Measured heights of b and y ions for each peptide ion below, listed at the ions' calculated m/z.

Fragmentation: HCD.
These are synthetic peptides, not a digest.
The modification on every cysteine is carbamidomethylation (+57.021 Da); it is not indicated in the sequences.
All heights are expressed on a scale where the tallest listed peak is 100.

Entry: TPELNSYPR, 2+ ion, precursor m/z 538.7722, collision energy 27
175.1190  2 "y1"
199.1077  18 "b2"
272.1717  12 "y2"
318.6586  1 "y5^2"
328.1503  16 "b3"
375.2007  1 "y6^2"
435.2350  6 "y3"
439.7220  2 "y7^2"
441.2344  7 "b4"
488.2484  100 "y8^2"
522.2671  14 "y4"
555.2773  3 "b5"
636.3100  34 "y5"
642.3093  1 "b6"
749.3940  28 "y6"
805.3727  1 "b7"
878.4366  27 "y7"
975.4894  5 "y8"

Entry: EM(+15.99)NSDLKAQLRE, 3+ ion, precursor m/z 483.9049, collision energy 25
148.0604  1 "y1"
209.1264  1 "y3^2"
273.1557  1 "y4^2"
277.0853  3 "b2"
304.1616  2 "y2"
308.6743  2 "y5^2"
372.7218  15 "y6^2"
391.1282  1 "b3"
417.2456  8 "y3"
429.2638  45 "y7^2"
486.7773  25 "y8^2"
530.2933  33 "y9^2"
545.3042  9 "y4"
587.3148  100 "y10^2"
593.1872  3 "b5"
616.3413  22 "y5"
651.8271  1 "b11^2"
660.8325  4 "y11^2"
706.2712  1 "b6"
744.4363  3 "y6"
857.5203  1 "y7"
972.5472  1 "y8"

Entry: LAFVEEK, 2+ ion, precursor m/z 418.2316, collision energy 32
147.1128  21 "y1"
185.1284  51 "b2"
276.1554  53 "y2"
326.1711  5 "y5^2"
332.1969  4 "b3"
405.1980  45 "y3"
504.2664  45 "y4"
651.3348  100 "y5"
722.3719  72 "y6"

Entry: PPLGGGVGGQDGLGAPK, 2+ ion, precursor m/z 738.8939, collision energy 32
147.1128  12 "y1"
195.1128  6 "b2"
244.1656  100 "y2"
308.1969  8 "b3"
315.2027  8 "y3"
365.2183  4 "b4"
372.2242  16 "y4"
422.2398  4 "b5"
479.2613  4 "b6"
542.3297  17 "y6"
578.3297  13 "b7"
635.3511  3 "b8"
641.8411  3 "y15^2"
657.3566  5 "y7"
690.3675  33 "y16^2"
692.3726  4 "b9"
820.4312  9 "b10"
842.4366  5 "y9"
899.4581  15 "y10"
935.4581  17 "b11"
992.4796  16 "b12"
998.5266  3 "y11"
1105.5636  4 "b13"
1112.5695  4 "y13"
1162.5851  5 "b14"
1169.5909  19 "y14"
1233.6222  23 "b15"
1282.6750  8 "y15"
1379.7278  6 "y16"

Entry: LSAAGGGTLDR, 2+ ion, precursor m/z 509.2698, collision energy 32
175.1190  15 "y1"
201.1234  20 "b2"
272.1605  14 "b3"
290.1459  2 "y2"
309.6639  1 "y6^2"
338.1747  1 "y7^2"
343.1976  3 "b4"
373.6932  4 "y8^2"
403.2299  3 "y3"
409.2118  1 "y9^2"
452.7278  1 "y10^2"
457.2405  1 "b6"
504.2776  4 "y4"
561.2991  9 "y5"
615.3097  1 "b8"
618.3206  23 "y6"
675.3420  100 "y7"
746.3792  54 "y8"
817.4163  47 "y9"
904.4483  31 "y10"